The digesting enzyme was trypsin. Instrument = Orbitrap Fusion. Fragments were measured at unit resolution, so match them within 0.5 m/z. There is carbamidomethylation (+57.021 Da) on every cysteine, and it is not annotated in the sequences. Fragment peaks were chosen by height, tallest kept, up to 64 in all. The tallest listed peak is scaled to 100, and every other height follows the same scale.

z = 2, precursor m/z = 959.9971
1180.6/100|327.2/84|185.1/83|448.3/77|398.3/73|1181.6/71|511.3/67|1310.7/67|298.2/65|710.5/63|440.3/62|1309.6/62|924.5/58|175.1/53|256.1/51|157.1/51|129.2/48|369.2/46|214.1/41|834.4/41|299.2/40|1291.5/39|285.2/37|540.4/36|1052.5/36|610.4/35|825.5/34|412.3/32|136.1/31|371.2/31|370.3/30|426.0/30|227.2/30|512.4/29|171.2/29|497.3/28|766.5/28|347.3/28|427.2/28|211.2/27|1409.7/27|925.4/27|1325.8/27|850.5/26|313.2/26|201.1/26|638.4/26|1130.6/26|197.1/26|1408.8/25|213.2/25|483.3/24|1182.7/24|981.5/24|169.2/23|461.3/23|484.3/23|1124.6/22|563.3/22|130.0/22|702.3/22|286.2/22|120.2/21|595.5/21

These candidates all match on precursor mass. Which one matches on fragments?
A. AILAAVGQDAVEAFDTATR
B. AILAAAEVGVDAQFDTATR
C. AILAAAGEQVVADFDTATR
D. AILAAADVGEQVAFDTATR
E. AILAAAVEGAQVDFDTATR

E: AILAAAVEGAQVDFDTATR. Matched b and y ions by option: 11 for A, 14 for B, 13 for C, 12 for D and 17 for E.

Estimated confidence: 0.99
Labelled peaks:
| m/z | ion |
|---|---|
| 175.1 | y1 |
| 347.3 | y3 |
| 448.3 | y4 |
| 563.3 | y5 |
| 710.5 | y6 |
| 825.5 | y7 |
| 924.5 | y8 |
| 1052.5 | y9 |
| 1180.6 | y11 |
| 1309.6 | y12 |
| 1408.8 | y13 |
| 185.1 | b2 |
| 298.2 | b3 |
| 369.2 | b4 |
| 440.3 | b5 |
| 511.3 | b6 |
| 610.4 | b7 |
| 157.1 | a2 |
| 412.3 | a5 |
| 483.3 | a6 |
| 120.2 | Imm-F |
| 512.4 | b6 isotope |
| 925.4 | y8 isotope |
| 1181.6 | y11 isotope |